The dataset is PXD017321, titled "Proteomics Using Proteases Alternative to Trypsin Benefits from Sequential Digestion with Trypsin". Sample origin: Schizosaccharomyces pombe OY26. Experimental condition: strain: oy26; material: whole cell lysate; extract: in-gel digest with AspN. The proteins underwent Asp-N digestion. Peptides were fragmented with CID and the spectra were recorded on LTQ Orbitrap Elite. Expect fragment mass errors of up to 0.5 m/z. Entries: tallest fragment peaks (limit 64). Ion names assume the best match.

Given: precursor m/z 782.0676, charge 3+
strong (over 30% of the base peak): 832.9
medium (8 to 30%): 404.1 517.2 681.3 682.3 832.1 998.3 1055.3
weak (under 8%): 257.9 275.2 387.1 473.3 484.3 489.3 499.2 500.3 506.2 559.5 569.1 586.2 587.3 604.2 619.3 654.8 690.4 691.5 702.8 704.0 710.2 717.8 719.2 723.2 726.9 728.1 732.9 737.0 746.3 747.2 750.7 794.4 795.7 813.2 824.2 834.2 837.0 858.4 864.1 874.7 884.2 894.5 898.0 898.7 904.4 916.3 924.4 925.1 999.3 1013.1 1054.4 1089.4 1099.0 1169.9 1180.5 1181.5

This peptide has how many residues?
Residues: 20.

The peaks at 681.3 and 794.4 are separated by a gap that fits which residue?
The match is leucine or isoleucine (L/I): gap 113.1, residue mass 113.1.

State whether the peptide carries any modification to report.
Nope.

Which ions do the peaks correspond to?
m/z 681.3: y6
m/z 794.4: y7 +I
m/z 404.1: b7^2+
m/z 1180.5: b10 +QFV
m/z 832.9: b14^2+
m/z 998.3: b17^2+ +PSF
m/z 682.3: y6 M+1

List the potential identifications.
#1 DKAFTNEQFVKELIPSFLSM [0.99]

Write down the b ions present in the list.
b7, b10, b14 and b17.

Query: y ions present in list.
y6 and y7.